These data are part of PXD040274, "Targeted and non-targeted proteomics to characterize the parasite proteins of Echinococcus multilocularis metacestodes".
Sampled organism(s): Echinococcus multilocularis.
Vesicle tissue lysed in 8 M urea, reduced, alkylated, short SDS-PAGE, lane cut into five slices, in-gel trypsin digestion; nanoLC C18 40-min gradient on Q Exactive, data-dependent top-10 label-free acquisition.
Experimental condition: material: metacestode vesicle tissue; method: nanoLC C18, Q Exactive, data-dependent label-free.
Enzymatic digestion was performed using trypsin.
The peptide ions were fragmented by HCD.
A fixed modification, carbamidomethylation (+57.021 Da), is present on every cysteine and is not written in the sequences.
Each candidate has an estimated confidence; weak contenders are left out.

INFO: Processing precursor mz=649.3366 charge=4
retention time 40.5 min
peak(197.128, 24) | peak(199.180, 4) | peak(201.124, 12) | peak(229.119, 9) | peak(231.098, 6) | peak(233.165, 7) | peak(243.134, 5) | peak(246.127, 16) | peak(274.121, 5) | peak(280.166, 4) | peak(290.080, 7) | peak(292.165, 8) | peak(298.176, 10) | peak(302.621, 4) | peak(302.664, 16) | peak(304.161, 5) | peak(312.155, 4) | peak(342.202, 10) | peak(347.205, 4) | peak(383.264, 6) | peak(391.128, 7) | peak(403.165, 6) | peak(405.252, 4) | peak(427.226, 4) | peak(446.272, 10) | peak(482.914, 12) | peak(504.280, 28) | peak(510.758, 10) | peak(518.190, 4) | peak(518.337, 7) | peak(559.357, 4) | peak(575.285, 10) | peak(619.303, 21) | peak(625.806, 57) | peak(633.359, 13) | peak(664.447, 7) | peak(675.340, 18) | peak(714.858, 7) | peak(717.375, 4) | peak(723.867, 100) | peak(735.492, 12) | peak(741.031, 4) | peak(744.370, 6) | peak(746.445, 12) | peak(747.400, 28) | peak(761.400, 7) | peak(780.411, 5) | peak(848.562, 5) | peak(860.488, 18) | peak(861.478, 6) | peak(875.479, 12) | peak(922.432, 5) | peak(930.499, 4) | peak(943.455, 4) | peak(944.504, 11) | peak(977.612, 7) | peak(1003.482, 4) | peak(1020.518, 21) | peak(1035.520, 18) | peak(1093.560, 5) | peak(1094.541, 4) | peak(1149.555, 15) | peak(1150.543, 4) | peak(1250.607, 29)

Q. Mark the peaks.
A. 197.128 [int(PV)] | 201.124 [int(VT)] | 229.119 [int(LD)] | 231.098 [int(TE)] | 243.134 [int(IE)] | 246.127 [int(CI-CO)] | 274.121 [int(CI)] | 280.166 [int(PVT-H2O)] | 290.080 [int(EC)] | 292.165 [b2] | 298.176 [int(PVT)] | 304.161 [y2] | 342.202 [int(LLD)] | 391.128 [int(TEC)] | 403.165 [int(IEC)] | 405.252 [b3] | 482.914 [y12+++] | 504.280 [y4] | 510.758 [y8++] | 518.190 [int(DIEC)] | 518.337 [b4] | 575.285 [y9++] | 619.303 [y5] | 625.806 [y10++] | 633.359 [b5] | 675.340 [y11++] | 714.858 [y12-H2O++] | 723.867 [y12++] | 746.445 [b6] | 747.400 [y6] | 780.411 [y13++] | 860.488 [y7] | 875.479 [b7] | 1003.482 [y8-NH3] | 1020.518 [y8] | 1035.520 [b8] | 1149.555 [y9] | 1250.607 [y10]

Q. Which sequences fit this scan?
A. YKLLDIECIPVTECLKDTVER, very high